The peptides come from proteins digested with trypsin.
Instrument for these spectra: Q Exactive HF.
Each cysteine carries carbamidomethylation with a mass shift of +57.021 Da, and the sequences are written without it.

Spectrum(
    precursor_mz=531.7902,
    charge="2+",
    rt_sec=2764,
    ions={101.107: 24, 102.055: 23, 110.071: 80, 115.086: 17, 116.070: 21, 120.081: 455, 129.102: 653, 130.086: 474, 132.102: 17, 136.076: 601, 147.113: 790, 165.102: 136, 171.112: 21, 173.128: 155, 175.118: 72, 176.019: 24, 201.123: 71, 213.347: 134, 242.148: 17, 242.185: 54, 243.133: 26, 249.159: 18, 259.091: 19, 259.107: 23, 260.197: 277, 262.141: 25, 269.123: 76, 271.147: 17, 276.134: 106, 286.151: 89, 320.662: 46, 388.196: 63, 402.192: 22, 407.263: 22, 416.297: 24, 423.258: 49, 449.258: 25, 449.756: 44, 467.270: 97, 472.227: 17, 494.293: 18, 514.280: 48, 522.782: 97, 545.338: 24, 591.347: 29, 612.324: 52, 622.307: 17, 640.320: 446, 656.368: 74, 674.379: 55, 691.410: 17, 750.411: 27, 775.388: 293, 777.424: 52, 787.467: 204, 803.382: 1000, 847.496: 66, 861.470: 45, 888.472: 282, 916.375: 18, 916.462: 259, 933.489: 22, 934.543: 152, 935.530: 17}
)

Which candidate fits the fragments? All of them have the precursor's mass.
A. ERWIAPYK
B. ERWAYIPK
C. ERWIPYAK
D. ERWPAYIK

The answer is D.

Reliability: 0.99
Assignments: {"y1": 147.113, "y2": 260.197, "y3": 423.258, "y4": 494.293, "y5": 591.347, "y6": 777.424, "y7^2": 467.270, "b2": 286.151, "b3": 472.227, "b5": 640.320, "b5^2": 320.662, "b6": 803.382, "b6^2": 402.192, "b7": 916.462, "y1-H2O": 129.102, "y1-NH3": 130.086, "y2-H2O": 242.185, "b2-NH3": 269.123, "b5-H2O": 622.307, "a1": 102.055, "a5": 612.324, "a6": 775.388, "a7": 888.472, "prec-H2O^2": 522.782, "imm. K": 101.107, "imm. Y": 136.076}
Probable co-eluting peptide: KSGVGNIFIK/2 at m/z 531.82, with y3 407.263, b7 656.368, y6 691.410, y8 847.496